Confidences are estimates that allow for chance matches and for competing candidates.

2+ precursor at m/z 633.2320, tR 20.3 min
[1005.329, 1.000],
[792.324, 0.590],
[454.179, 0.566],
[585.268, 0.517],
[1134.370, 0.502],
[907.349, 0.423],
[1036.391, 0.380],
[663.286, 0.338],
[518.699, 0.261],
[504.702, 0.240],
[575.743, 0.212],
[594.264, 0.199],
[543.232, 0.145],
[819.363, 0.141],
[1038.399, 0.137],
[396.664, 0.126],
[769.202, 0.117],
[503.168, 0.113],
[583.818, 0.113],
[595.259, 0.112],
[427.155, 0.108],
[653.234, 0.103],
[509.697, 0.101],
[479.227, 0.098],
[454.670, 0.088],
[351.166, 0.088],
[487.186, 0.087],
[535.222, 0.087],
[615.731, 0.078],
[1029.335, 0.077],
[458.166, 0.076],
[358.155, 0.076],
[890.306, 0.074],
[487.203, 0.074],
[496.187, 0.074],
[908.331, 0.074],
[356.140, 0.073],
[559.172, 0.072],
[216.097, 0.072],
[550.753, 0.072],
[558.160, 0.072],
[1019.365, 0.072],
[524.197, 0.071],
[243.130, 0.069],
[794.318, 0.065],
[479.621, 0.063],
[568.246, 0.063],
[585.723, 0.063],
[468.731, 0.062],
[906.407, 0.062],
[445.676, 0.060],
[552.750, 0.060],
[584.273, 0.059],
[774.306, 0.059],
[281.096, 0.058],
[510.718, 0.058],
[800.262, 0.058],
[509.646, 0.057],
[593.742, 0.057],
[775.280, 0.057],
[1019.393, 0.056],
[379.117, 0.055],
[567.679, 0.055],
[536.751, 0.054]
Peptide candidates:
1. VHNQDS(ph)EDEL | 99%
Mods: phosphorylation on S6 | Theoretical neutral mass: 1264.4609 Da | Error: -9.0 ppm | Bond coverage: 6 of 9 | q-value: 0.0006 | From protein: BBSome complex assembly protein BBS10 (BBS10, Q8TAM1) | Species: Homo sapiens | Measured neutral mass: 1264.449 Da
Fragment ions: 1005.329 = b8, 792.324 = b7-H3PO4, 454.179 = b8-H3PO4 2+, 1134.370 = b9, 907.349 = b8-H3PO4, 1036.391 = b9-H3PO4, 663.286 = b6-H3PO4, 518.699 = b9-H3PO4 2+, 594.264 = b5, 396.664 = b7-H3PO4 2+, 503.168 = b8 2+, 479.227 = b4, 1029.335 = y8, 358.155 = y3-H2O, 890.306 = b7, 487.203 = y4-H2O, 559.172 = b9-NH3 2+, 243.130 = y2-H2O

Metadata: Organism: Homo sapiens. Proteins were digested with trypsin. The mass spectrometer was autoflex.